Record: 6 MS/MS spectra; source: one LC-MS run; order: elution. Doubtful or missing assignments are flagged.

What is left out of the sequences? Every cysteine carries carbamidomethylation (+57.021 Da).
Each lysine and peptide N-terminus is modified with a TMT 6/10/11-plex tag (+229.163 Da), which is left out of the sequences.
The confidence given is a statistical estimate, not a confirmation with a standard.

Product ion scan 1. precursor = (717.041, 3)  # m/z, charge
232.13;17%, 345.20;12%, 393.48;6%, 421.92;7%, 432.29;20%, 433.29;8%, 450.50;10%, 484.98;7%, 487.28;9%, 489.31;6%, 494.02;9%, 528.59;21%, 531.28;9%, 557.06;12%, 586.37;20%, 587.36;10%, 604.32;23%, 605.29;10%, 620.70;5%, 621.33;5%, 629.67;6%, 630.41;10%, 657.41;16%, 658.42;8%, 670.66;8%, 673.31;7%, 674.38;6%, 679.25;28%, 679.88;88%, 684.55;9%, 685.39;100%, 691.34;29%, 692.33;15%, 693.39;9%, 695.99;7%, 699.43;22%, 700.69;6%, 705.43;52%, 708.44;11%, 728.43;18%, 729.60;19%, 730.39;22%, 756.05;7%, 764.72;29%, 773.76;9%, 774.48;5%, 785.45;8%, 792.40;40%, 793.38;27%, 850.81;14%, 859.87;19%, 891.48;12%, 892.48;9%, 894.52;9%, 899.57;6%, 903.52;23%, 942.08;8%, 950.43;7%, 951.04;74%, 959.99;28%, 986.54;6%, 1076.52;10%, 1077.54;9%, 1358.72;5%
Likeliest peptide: SAVVAAGGGSSGQVTSN[Deamidated]GSIGR (prob. 99%)
Explained intensity: 40% | Bond coverage: 17 of 21
Assigned peaks: y8 at 792.40 | y7 at 691.34 | b14^2 at 679.25 | b20^2 at 959.99 | y8 M+1 at 793.38 | y6 at 604.32 | y4 at 432.29 | b4 at 586.37 | b18^2 at 859.87 | b6 at 728.43 | y2 at 232.13 | b5 at 657.41 | y7 M+1 at 692.33 | y3 at 345.20 | y9 at 891.48 | b4 M+1 at 587.36 | y11 at 1076.52 | y6 M+1 at 605.29 | b3 at 487.28 | y11 M+1 at 1077.54 | y4 M+1 at 433.29 | b5 M+1 at 658.42 | b7 at 785.45 | y7-H2O at 673.31 | b8^2 at 421.92 | b20-H2O^2 at 950.43 | y5 at 489.31 | b9 at 899.57 | b10 at 986.54

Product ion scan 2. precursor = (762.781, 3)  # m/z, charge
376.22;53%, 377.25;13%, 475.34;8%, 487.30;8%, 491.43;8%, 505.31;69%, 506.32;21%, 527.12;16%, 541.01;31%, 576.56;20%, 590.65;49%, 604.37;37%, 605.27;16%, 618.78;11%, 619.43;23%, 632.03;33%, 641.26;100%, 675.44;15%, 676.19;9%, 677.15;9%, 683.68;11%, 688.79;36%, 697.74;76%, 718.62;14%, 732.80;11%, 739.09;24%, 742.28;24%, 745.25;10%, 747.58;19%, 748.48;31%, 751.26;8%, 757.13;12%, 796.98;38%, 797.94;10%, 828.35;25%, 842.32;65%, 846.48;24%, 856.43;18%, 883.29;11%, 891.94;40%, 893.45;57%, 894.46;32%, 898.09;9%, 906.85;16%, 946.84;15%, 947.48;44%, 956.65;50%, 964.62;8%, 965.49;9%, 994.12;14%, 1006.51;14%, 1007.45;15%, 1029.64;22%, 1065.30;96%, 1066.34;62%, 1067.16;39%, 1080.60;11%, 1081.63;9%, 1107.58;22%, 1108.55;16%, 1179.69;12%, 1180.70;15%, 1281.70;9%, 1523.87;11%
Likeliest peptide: AVLRPSGAVVTLECVEK (prob. 99%)
Explained intensity: 52% | Bond coverage: 9 of 16 | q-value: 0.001
Assigned peaks: b11^2 at 641.26 | b12^2 at 697.74 | y2 at 505.31 | b14^2 at 842.32 | y5 at 893.45 | y1 at 376.22 | b10^2 at 590.65 | b15^2 at 891.94 | y3 at 604.37 | y10^2 at 688.79 | b11-H2O^2 at 632.03 | y5 M+1 at 894.46 | b9^2 at 541.01 | b5-H2O at 748.48 | y7 at 1107.58 | y2 M+1 at 506.32 | y7 M+1 at 1108.55 | y3 M+1 at 605.27 | y6 at 1006.51 | y1 M+1 at 377.25 | precursor-H2O^3 at 757.13 | b10 at 1179.69 | b9 at 1080.60 | b9 M+1 at 1081.63 | b8^2 at 491.43 | y2-H2O at 487.30

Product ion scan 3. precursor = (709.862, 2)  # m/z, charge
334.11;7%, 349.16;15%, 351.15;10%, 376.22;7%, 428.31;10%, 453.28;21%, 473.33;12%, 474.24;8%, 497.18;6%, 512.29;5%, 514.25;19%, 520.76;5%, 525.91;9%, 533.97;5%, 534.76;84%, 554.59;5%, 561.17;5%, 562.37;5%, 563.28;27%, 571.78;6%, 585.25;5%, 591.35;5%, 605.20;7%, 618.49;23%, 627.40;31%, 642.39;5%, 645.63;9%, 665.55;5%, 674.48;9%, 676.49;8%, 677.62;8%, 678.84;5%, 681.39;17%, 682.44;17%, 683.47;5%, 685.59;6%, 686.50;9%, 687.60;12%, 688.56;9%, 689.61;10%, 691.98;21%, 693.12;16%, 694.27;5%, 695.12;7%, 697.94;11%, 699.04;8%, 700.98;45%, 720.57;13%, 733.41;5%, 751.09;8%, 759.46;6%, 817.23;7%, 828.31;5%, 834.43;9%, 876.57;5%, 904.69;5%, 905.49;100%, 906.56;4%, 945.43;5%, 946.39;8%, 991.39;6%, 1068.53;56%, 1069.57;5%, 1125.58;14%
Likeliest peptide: VVYENAYGQF (prob. 99%)
Explained intensity: 39% | Bond coverage: 6 of 9 | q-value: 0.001
Assigned peaks: b6 at 905.49 | b7 at 1068.53 | precursor-H2O^2 at 700.98 | a3 at 563.28 | y4 at 514.25 | b8 at 1125.58 | y3 at 351.15 | b2 at 428.31 | b5 at 834.43 | y3-NH3 at 334.11 | y8 at 991.39 | y4-NH3 at 497.18 | b3 at 591.35 | y7 at 828.31 | y5 at 585.25 | b7 M+1 at 1069.57 | b6 M+1 at 906.56

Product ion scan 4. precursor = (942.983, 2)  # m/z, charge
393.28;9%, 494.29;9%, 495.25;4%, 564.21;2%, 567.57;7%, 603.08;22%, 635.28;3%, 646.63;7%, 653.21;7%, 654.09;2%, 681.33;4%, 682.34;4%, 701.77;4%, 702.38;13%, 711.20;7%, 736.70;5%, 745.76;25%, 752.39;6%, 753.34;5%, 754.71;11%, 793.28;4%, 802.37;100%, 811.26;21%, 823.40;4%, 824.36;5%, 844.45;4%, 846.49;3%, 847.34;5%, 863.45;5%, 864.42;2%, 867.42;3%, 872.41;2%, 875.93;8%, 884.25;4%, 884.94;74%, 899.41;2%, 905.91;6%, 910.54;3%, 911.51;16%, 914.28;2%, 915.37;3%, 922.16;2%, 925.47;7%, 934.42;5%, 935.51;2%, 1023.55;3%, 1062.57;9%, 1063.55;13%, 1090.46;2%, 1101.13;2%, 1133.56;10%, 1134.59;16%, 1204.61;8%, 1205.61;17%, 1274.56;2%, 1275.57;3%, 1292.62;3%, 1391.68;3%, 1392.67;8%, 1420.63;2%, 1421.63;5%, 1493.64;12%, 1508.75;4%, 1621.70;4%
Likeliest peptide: YTPSGQAGAAASESLFV (prob. 90%)
Explained intensity: 15% | Bond coverage: 7 of 16 | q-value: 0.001
Assigned peaks: b10 at 1133.56 | b9 at 1062.57 | b1 at 393.28 | b2 at 494.29 | b11 at 1204.61 | a13 at 1392.67 | y7 at 752.39 | b6 at 863.45 | y6 at 681.33 | y8 at 823.40 | b6-NH3 at 846.49 | y15 at 1391.68 | b13 at 1420.63 | b6 M+1 at 864.42 | b12-NH3 at 1274.56

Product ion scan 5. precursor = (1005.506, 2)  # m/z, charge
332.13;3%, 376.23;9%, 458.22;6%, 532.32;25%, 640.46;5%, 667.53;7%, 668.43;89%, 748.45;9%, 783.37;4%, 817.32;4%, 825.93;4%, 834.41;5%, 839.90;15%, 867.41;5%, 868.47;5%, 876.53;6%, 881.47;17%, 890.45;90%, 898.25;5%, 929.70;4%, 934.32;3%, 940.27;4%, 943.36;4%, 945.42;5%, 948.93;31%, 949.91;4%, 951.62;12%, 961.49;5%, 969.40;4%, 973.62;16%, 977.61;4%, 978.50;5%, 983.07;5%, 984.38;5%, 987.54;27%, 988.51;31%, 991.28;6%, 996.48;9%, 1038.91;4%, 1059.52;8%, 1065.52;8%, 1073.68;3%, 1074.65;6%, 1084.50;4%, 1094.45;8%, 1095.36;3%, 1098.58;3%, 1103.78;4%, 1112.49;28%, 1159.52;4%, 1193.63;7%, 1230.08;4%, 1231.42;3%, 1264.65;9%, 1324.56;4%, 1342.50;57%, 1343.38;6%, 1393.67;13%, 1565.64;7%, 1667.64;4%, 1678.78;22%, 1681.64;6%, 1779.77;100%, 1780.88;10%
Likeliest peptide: VEPIPWNQAEGDLTPD (prob. 99%)
Explained intensity: 48% | Bond coverage: 11 of 15 | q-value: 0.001
Assigned peaks: b14 at 1779.77 | b4 at 668.43 | y12 at 1342.50 | b13 at 1678.78 | b10 at 1393.67 | b6 at 951.62 | b14 M+1 at 1780.88 | precursor-H2O^2 at 996.48 | b5-NH3 at 748.45 | b9 at 1264.65 | b7 at 1065.52 | y10 at 1059.52 | b12 at 1565.64 | b8 at 1193.63 | y15 at 1681.64 | b2 at 458.22 | y12 M+1 at 1343.38 | a4 at 640.46 | y9 at 945.42 | y12-H2O at 1324.56 | y8 at 817.32 | y3 at 332.13

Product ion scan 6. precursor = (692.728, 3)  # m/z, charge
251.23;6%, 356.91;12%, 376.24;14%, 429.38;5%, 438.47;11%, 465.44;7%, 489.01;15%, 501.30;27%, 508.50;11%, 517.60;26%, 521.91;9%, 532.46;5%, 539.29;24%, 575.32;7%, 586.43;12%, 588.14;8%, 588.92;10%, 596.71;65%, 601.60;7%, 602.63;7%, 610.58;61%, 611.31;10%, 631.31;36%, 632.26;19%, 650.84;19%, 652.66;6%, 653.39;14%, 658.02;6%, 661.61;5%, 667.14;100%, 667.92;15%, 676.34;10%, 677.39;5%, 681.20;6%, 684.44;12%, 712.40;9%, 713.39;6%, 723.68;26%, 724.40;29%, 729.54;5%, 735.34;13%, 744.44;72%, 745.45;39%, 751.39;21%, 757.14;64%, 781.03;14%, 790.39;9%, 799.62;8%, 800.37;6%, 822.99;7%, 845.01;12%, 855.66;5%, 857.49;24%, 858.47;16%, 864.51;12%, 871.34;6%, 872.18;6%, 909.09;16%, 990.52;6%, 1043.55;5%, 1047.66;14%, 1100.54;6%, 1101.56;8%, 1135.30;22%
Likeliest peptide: VFVHYTGWLLDGT[Dehydrated]K (prob. 55%); alternatively VFVHYTGWLLD[Dehydrated]GTK (prob. 30%)
Assigned peaks, taking the likeliest candidate: b9^2 at 667.14 | y5 at 744.44 | b8^2 at 610.58 | y5 M+1 at 745.45 | y4 at 631.31 | y11^3 at 501.30 | b7^2 at 517.60 | b10^2 at 723.68 | y6 at 857.49 | y11^2 at 751.39 | y4 M+1 at 632.26 | y6 M+1 at 858.47 | b6^2 at 489.01 | b11^2 at 781.03 | y1 at 376.24 | b4^2 at 356.91 | a4 at 684.44 | b7-H2O^2 at 508.50 | b5^2 at 438.47 | b4 at 712.40 | b3 at 575.32 | y8 at 1100.54 | b9-H2O^2 at 658.02 | y7 at 1043.55

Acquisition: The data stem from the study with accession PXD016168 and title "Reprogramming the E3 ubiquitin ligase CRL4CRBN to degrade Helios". Species sampled: Homo sapiens. Experimental condition: run type: fraction series; strain: Jurkat; material: cells; health: T-cell acute lymphoblastic leukemia cell line; time: 4 hours; tmt channels: vehicle (DMSO) x3, ALV1 1 µM, ALV2 1 µM; fraction: 4. The proteins had been digested by trypsin. Acquisition: CID on Orbitrap Fusion Lumos. MS2 resolution: low (0.5 m/z tolerance).